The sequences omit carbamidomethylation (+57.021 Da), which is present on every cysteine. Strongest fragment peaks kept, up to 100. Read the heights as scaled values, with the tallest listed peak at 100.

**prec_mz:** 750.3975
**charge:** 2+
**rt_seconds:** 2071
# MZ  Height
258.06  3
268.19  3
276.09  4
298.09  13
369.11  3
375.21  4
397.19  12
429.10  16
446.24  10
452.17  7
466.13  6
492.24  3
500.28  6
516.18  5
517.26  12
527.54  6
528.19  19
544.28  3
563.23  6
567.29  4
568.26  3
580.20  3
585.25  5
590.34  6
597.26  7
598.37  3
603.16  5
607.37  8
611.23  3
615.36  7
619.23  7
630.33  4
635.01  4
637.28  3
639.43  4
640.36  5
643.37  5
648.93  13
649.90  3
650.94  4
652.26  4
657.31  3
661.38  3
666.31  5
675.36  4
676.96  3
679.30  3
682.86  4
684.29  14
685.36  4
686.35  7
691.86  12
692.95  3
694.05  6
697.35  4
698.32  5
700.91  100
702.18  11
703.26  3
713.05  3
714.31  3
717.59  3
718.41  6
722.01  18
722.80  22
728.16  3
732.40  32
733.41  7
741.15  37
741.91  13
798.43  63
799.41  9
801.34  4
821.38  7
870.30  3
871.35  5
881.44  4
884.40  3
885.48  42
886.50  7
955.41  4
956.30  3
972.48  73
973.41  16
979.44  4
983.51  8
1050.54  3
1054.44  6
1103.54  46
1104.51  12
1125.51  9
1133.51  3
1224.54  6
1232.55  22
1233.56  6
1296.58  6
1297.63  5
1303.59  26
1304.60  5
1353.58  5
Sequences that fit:
1. VPAEMSSPALAAVEK, 0.90
Modified residues: none; Formula: C65H110N16O22S; Precursor error: +6.9 ppm; Share of listed intensity explained: 64%; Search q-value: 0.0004; Specificity: one end was not made by the enzyme; Stretches of unproven order: P8-A9
Assigned peaks:
258.06: y2-H2O
268.19: b3
276.09: y2
369.11: a4
375.21: y3
397.19: b4
429.10: y4-NH3
446.24: y4
517.26: y5
528.19: b5
597.26: b6-H2O
598.37: b6-H2O M+1
615.36: b6
630.33: y6
684.29: b7-H2O
685.36: b7-H2O M+1
691.86: y14-H2O²⁺
700.91: y14²⁺
702.18: b7
703.26: b7 M+1
741.15: precursor-H2O²⁺
798.43: y8
870.30: b9
885.48: y9
886.50: y9 M+1
972.48: y10
973.41: y10 M+1
983.51: b10
1054.44: b11
1103.54: y11
1104.51: y11 M+1
1125.51: b12
1224.54: b13
1232.55: y12
1233.56: y12 M+1
1303.59: y13
1304.60: y13 M+1
1353.58: b14

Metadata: Recorded for this sample: run type: standard; material: synthetic tryptic peptide pool. Instrument and fragmentation method: Orbitrap Fusion ETD, CID. The fragment scans are low resolution (about ±0.5 m/z). These are synthetic peptides, not a digest.